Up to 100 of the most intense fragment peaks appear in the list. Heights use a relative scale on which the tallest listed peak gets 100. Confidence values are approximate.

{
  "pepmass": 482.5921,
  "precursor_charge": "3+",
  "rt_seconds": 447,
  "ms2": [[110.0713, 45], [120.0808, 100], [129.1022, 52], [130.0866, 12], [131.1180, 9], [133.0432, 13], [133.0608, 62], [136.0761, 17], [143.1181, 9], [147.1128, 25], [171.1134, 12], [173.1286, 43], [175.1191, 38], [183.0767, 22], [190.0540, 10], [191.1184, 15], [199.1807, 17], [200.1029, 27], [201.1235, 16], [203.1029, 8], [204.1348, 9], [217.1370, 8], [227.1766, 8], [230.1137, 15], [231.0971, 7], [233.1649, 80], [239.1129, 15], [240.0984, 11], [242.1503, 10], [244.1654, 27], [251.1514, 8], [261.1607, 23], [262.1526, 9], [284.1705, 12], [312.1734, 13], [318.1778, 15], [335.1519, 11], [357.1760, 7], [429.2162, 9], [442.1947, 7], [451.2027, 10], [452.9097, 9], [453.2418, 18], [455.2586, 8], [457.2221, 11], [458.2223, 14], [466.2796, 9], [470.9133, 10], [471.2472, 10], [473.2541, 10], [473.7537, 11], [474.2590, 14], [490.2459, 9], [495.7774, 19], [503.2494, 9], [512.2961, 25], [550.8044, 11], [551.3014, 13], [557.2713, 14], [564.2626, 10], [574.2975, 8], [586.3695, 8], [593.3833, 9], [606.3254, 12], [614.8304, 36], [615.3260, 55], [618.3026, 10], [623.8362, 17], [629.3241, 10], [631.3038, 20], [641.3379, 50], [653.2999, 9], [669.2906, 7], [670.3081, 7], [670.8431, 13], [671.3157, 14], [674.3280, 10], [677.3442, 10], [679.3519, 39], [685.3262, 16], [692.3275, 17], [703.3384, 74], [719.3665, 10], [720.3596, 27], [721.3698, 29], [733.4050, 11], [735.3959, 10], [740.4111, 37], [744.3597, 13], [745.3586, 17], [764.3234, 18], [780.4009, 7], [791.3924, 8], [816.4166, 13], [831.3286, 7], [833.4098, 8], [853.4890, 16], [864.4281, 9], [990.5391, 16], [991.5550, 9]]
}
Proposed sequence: AQQQHLVESLHR
Certainty: secure, 99%
Runners-up: none
Elemental formula: C61H100N22O19
Monoisotopic mass: 1444.7535 Da
Precursor mass error: +0.7 ppm
Matched intensity: 26%
Backbone bonds with an ion: 7 of 11
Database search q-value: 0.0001
Neutral mass: 1444.754 Da
Annotation: imm H 110.07 | y1 175.12 | b2-NH3 183.08 | b2 200.10 | y8++ 495.78 | y4 512.30 | y9-H2O++ 550.80 | y9-H2O++ M+1 551.30 | y10-H2O++ 614.83 | y10-NH3++ 615.33 | y10++ 623.84 | y5 641.34 | y11-NH3++ 679.35 | y6 740.41 | y7 853.49 | y8 990.54

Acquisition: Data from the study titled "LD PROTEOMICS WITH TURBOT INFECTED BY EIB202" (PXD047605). Species of origin: Scophthalmus maximus. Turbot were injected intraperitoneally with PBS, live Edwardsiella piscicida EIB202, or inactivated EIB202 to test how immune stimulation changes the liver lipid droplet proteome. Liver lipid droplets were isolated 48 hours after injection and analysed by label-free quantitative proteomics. The sample: material: liver lipid droplets; time: 48 hours post-injection; treatment: PBS injection (control). The sample was digested using trypsin. Acquisition details: instrument Q Exactive HF, fragmentation HCD.